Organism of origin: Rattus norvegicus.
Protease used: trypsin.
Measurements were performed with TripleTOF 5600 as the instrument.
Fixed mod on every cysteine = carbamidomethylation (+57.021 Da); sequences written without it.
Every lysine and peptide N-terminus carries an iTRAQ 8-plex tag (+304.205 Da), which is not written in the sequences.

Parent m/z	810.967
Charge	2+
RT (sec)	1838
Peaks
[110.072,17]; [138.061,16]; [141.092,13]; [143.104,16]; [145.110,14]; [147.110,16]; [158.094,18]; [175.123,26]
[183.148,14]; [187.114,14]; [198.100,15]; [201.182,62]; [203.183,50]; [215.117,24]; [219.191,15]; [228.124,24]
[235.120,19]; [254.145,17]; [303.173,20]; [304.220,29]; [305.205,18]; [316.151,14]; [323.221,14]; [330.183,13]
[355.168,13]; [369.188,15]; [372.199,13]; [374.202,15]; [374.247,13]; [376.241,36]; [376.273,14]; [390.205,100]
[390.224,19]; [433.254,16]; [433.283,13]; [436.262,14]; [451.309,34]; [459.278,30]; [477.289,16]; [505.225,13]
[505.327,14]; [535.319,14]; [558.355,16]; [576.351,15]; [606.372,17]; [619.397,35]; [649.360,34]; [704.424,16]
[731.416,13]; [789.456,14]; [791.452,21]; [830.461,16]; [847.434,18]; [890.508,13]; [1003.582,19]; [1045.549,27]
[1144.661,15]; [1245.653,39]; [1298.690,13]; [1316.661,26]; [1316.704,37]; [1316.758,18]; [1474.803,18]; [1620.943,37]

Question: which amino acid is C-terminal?
Arginine, symbol R.

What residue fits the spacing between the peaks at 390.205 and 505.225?
The gap equals 115.020 and corresponds to aspartate (D), which has a residue mass of 115.027.

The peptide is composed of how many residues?
The peptide is 13 residues long.

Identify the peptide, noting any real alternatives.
{"ATVQSVLLDSAGR": "99%"}

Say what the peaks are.
158.09  y1-17
215.12  y2-17
303.17  y3
372.20  y4-18
376.24  b1
390.21  y4
459.28  b2-18
477.29  b2
505.23  y5
558.36  b3-18
576.35  b3
704.42  b4
791.45  b5
830.46  y8
890.51  b6
1003.58  b7
1045.55  y10
1245.65  y12

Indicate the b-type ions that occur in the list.
b1, b2, b3, b4, b5, b6 and b7.